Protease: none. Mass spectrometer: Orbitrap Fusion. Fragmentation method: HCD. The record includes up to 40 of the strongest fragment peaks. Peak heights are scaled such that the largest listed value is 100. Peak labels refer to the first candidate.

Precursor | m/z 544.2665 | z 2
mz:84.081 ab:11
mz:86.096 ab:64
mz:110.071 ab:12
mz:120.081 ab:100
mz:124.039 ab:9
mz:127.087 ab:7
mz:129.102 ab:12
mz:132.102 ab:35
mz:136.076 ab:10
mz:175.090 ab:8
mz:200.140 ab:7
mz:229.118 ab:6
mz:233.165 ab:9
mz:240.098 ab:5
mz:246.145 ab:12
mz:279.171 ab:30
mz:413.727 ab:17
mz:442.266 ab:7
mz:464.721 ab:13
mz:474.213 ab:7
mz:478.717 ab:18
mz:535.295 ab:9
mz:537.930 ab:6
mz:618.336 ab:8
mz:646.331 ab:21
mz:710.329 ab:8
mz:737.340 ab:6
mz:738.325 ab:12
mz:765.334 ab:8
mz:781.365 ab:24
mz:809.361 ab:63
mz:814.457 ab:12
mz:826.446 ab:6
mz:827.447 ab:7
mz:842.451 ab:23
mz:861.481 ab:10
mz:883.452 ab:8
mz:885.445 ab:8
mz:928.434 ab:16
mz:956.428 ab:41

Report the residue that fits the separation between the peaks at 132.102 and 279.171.
The peaks are 147.069 apart, matching phenylalanine (F) with residue mass 147.068.

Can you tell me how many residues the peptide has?
It contains 9 residues.

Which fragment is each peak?
86.10 imm. L/I
120.08 imm. F
132.10 y1+
136.08 imm. Y
175.09 a2+
279.17 y2+
474.21 b4+
478.72 b8++
710.33 a6+
738.33 b6+
781.37 a7+
809.36 b7+
885.45 y7+
928.43 a8+
956.43 b8+

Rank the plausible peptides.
{"AMDRYTAFL": "99%"}